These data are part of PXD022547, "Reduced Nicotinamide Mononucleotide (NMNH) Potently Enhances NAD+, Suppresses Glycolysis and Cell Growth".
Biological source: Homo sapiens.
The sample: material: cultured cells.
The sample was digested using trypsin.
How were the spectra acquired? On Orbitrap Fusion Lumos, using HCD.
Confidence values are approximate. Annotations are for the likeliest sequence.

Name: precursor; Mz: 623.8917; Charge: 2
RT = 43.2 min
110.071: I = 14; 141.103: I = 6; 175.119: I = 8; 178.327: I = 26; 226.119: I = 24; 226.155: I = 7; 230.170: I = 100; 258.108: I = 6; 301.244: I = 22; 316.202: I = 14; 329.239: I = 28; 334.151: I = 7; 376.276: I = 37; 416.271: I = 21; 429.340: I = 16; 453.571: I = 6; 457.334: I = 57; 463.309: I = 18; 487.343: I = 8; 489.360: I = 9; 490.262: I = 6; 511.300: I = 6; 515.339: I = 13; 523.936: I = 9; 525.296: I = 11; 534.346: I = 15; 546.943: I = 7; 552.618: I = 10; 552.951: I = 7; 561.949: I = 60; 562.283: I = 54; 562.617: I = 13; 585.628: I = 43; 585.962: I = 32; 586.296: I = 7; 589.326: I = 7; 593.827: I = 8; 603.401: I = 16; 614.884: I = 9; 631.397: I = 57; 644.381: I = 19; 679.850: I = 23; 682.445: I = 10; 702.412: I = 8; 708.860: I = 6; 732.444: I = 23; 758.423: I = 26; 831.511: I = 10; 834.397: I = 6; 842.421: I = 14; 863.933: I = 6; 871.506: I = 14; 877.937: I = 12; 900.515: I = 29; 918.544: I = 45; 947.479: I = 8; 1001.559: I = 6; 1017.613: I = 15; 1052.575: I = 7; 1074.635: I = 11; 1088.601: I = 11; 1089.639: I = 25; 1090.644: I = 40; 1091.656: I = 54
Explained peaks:
376.276,y1 +K[+229.1629]
489.360,y2 +I
603.401,y3 +N
732.444,y4 +E
831.511,y5 +V
918.544,y6 +S
329.239,b1 +[+229.1629]-V
416.271,b2 +S
515.339,b3 +V
644.381,b4 +E
758.423,b5 +N
871.506,b6 +I
301.244,a1
487.343,a3
614.884,precursor-H2O++
230.170,whole tag
Putative IDs:
#1 [+229.1629]-VSVENIK[+229.1629], near certain
Mods: a TMT 6/10/11-plex tag on the N-terminus and a TMT 6/10/11-plex tag on K7
Formula: C50[13C]8H101N11[15N]2O16
Calculated monoisotopic mass: 1245.7698 Da
Bonds covered: 6 of 6